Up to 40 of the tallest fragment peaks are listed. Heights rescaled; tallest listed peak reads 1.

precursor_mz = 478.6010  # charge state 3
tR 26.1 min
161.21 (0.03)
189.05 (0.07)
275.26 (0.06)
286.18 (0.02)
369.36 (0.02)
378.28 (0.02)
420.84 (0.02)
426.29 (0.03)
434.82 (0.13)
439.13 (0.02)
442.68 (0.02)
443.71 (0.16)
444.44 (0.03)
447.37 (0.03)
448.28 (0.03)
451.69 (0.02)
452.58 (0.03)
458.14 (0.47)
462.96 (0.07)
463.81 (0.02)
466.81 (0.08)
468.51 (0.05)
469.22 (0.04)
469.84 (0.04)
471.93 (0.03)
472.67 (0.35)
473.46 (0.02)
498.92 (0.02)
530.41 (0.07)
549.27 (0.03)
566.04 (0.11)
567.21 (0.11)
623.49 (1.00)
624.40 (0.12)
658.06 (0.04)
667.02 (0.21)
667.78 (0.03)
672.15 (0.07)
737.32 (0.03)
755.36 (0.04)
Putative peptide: TSDAISLVTVGDKK
Conf.: very high
Error: +2.7 ppm
Share of listed intensity explained: 50%
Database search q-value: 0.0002
Protein match: S-methyl-5'-thioadenosine phosphorylase (mtnP, A0ABT5UPR3)
Taxon: Eubacterium limosum
Matched peaks: a2 at 161.21; b2 at 189.05; y2 at 275.26; y4 at 447.37; precursor-H2O^3 at 472.67; y10^2 at 530.41; y11^2 at 566.04; y12^2 at 623.49; y13^2 at 667.02

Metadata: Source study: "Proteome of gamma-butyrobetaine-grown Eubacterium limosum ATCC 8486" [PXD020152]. Sample: Eubacterium limosum. Conditions of this sample: strain: ATCC 8486; genome: CP019962.1; material: cells; treatment: gamma-butyrobetaine as growth substrate; dose: 50 mM; medium: defined anaerobic low salt medium. The enzyme used for digestion was trypsin. Analysis was carried out on Orbitrap Fusion. Low-resolution MS/MS; allow 0.5 m/z on fragment masses.